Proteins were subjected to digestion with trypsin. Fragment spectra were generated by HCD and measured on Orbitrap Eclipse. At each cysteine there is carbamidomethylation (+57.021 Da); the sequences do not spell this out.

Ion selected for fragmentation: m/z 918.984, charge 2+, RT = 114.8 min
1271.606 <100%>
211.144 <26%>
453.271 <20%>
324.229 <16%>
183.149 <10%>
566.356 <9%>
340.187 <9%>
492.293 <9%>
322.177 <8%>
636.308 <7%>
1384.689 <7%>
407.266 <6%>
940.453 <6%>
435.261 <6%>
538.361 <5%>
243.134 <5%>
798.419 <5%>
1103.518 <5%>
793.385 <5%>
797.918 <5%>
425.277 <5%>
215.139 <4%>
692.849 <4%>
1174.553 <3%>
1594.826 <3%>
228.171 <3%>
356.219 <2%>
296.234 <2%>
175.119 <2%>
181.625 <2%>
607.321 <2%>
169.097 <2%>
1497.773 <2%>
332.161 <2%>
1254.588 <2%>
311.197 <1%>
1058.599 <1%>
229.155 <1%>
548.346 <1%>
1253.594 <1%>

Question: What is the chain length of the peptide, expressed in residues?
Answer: Length: 16 residues.

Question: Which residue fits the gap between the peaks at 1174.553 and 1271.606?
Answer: The match is proline (P): gap 97.053, residue mass 97.053.

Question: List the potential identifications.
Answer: {"ELPLLPAYFGEDGIFR": 0.99}

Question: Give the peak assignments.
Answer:
int. PA 169.097
y1 175.119
int. LP-CO 183.149
int. LP 211.144
a2 215.139
b2 243.134
b3-H2O 322.177
int. LPL 324.229
int. PAY 332.161
b3 340.187
a4 425.277
b4-H2O 435.261
b4 453.271
y4 492.293
a5 538.361
b5-H2O 548.346
b5 566.356
y5 607.321
y11^2+ 636.308
y12^2+ 692.849
y7 793.385
y14^2+ 797.918
y14^2+ 13C 798.419
y8 940.453
y9 1103.518
y10 1174.553
y11-H2O 1253.594
y11-NH3 1254.588
y11 1271.606
y12 1384.689
y13 1497.773
y14 1594.826

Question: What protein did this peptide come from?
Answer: Pre-B-cell leukemia transcription factor-interacting protein 1 isoform X1 (Pbxip1, A0A9J7J9V7), residues 709 to 724 (other genes whose proteins hold it: 2).

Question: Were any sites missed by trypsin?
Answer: Zero.